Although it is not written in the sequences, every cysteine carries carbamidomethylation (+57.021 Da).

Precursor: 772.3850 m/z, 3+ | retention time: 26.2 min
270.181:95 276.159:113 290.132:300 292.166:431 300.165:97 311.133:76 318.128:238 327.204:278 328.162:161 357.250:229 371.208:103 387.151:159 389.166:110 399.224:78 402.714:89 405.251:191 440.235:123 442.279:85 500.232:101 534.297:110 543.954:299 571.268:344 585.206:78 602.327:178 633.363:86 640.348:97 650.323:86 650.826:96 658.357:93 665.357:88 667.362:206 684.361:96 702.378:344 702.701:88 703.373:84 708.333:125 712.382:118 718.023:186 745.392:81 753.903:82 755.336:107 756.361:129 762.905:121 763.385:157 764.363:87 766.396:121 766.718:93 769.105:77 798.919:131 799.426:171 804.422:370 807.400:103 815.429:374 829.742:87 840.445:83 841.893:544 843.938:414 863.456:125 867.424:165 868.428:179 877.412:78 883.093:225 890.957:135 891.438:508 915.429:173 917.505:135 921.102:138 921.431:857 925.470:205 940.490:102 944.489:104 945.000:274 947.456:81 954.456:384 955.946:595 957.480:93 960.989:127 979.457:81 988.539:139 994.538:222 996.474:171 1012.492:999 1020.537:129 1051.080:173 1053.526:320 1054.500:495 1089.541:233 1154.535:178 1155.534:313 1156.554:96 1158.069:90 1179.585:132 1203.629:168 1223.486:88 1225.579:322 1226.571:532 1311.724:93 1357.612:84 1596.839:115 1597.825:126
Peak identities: 292.166 = b2 | 399.224 = int IEVG | 402.714 = b7 2+ | 405.251 = b3 | 534.297 = b4 | 633.363 = b5 | 650.323 = y10 2+ | 650.826 = y10 2+ iso1 | 756.361 = y12 2+ | 766.718 = precursor-NH3 3+ | 804.422 = b7 | 841.893 = y14 2+ | 891.438 = y15 2+ | 955.946 = y16 2+ | 1012.492 = y17 2+ | 1158.069 = precursor 2+
Possible peptides:
1. YKIEVGNPDEEAYREIFSR (prob. 0.90)
Calculated monoisotopic mass: 2314.1230 Da; Precursor mass error: +4.4 ppm; Bonds covered: 6 of 18; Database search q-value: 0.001; From protein: ATPase AAA-type core domain-containing protein (MXAN_2986, Q1D828); Measured neutral mass: 2314.133 Da; Order not fixed by the main ion series: Y1-K2, G6-N7, P8-D9, E10-R19
Probable co-eluting peptide: WMATGESDELFTR (2+), giving 318.128 = b2 | 389.166 = b3 | 867.424 = y7 | 1154.535 = y10 | 1225.579 = y11

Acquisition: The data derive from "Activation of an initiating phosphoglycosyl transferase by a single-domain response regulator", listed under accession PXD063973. Species of origin: Myxococcus xanthus DK 1622. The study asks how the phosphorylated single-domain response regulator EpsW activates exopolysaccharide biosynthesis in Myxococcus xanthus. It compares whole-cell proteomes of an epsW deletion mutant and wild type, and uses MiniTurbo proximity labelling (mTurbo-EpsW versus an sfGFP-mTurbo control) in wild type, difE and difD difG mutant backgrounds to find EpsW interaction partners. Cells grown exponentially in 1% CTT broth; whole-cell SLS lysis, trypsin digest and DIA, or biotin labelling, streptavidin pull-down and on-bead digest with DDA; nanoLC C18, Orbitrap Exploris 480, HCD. The sample was digested using trypsin. These are HCD spectra acquired on Orbitrap Exploris 480.